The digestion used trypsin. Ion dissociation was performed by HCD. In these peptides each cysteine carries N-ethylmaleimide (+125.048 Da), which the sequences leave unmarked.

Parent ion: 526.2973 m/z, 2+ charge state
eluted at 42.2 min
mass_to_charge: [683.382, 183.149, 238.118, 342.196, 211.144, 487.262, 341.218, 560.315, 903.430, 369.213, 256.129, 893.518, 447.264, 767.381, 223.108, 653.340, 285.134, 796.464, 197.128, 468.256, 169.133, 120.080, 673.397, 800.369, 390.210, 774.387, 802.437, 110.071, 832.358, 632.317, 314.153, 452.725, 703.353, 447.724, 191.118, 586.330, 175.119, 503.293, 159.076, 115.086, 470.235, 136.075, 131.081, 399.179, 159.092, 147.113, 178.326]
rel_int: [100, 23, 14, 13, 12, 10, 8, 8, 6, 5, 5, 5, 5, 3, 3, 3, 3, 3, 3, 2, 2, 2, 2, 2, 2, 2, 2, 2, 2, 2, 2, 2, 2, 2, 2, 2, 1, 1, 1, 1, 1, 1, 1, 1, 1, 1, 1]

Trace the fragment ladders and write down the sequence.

Precursor (2+) at m/z 526.2973: neutral mass 1050.580 Da.

We read the y series from the C-terminus, starting from water plus a proton (19.018):
y1 175.119: +156.101 = R
y3 390.210: +215.091 = possibly N + T, or Q + S
y4 487.262: +97.052 = P
y5 586.330: +99.068 = V
y6 683.382: +97.052 = P
y7 796.464: +113.082 = L/I
y8 893.518: +97.054 = P
Last y -> MH+ (whole peptide): 158.07 = possibly A + S, or G + T

b ladder as read from the N-terminus, with a proton (1.007) as the base:
b2 159.076: +158.069 = possibly A + S, or G + T
b3 256.129: +97.053 = P
b4 369.213: +113.084 = L/I

From these steps alone: [gap 158.069]PLPVP[gap 215.091]R. L = Leu or Ile.

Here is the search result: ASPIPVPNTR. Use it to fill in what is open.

158.069: AS, 158.069 by calculation
215.091: NT, 215.091 by calculation
Peptide mass: 1050.582 Da (calculated).

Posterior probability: 0.99
Peaks accounted for: a2 = 131.08 | b2 = 159.08 | internal PV-CO = 169.13 | y1 = 175.12 | internal PI-CO = 183.15 | internal PV = 197.13 | internal PI = 211.14 | b3-H2O = 238.12 | b3 = 256.13 | a4 = 341.22 | y6 2+ = 342.20 | b4 = 369.21 | y3 = 390.21 | y8 2+ = 447.26 | y4-NH3 = 470.24 | y4 = 487.26 | y5 = 586.33 | y6 = 683.38 | y7 = 796.46 | y8 = 893.52